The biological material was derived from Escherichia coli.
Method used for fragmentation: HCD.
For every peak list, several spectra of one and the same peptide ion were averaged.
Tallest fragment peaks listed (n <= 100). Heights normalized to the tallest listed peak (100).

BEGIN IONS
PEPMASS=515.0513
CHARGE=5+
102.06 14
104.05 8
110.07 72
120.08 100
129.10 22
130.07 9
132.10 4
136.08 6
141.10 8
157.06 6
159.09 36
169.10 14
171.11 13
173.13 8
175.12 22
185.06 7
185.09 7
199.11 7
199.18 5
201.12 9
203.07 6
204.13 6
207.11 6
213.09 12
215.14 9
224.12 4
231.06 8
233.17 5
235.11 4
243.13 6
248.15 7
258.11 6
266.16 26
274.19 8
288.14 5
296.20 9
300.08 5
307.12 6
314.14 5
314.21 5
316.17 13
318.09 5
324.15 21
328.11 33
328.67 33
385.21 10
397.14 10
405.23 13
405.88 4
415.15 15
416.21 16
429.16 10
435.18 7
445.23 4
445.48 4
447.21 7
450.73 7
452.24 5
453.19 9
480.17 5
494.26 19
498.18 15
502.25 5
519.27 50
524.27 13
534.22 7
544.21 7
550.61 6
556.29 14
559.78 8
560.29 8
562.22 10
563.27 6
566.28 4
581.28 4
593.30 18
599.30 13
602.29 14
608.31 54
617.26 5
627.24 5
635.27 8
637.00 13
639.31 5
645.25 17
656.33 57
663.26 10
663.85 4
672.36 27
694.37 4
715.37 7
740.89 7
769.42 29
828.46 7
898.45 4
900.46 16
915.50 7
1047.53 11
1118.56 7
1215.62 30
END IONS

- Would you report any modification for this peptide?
  No, none to report.

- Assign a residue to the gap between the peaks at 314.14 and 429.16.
  Observed 115.02, residue mass 115.03, matched to aspartate (D).

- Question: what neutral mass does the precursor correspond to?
  Taking the proton mass 1.00728 off the m/z and then multiplying by 5 gives 2570.220 Da.

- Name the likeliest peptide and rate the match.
  TPDDSFLEWHKPAFMLHNMVR
Match confidence: 99%

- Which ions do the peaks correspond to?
  175.12: y(1); 274.19: y(2); 405.23: y(3); 519.27: y(4); 656.33: y(5); 328.67: y(5)++; 769.42: y(6); 385.21: y(6)++; 900.46: y(7); 450.73: y(7)++; 1047.53: y(8); 524.27: y(8)++; 1118.56: y(9); 559.78: y(9)++; 1215.62: y(10); 608.31: y(10)++; 405.88: y(10)+++; 672.36: y(11)++; 740.89: y(12)++; 494.26: y(12)+++; 556.29: y(13)+++; 898.45: y(14)++; 599.30: y(14)+++; 637.00: y(15)+++; 199.11: b(2); 314.14: b(3); 429.16: b(4); 663.26: b(6); 639.31: b(16)+++; 502.25: y(4)-NH3; 663.85: y(11)-NH3++; 498.18: b(5)-H2O; 645.25: b(6)-H2O; 171.11: a(2); 635.27: a(6); 141.10: internal PA-CO; 169.10: internal PA; 185.06: internal DS-H2O; 185.09: internal PD-CO; 203.07: internal DS; 207.11: internal SF-CO; 213.09: internal PD; 215.14: internal LE-CO; 231.06: internal DD; 235.11: internal SF; 243.13: internal LE; 266.16: internal HK; 300.08: internal DDS-H2O; 316.17: internal PAF; 318.09: internal DDS; 324.15: internal WH; 328.11: internal PDD; 415.15: internal PDDS; 435.18: internal EWH-H2O; 447.21: internal PAFM; 452.24: internal WHK; 453.19: internal EWH; 560.29: internal PAFML; 562.22: internal PDDSF; 566.28: internal LEWH; 581.28: internal EWHK; 102.06: immonium E; 104.05: immonium M; 110.07: immonium H; 120.08: immonium F; 159.09: immonium W

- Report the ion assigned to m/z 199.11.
  mz=199.11; ion=b(2); description=the first 2 residues (TP), charge 1+

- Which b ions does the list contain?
  b2, b3, b4, b6 and b16.

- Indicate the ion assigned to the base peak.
  The ion at m/z 120.08 is immonium F, corresponding to the immonium ion of phenylalanine.

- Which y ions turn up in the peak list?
  y1, y2, y3, y4, y5, y6, y7, y8, y9, y10, y11, y12, y13, y14 and y15.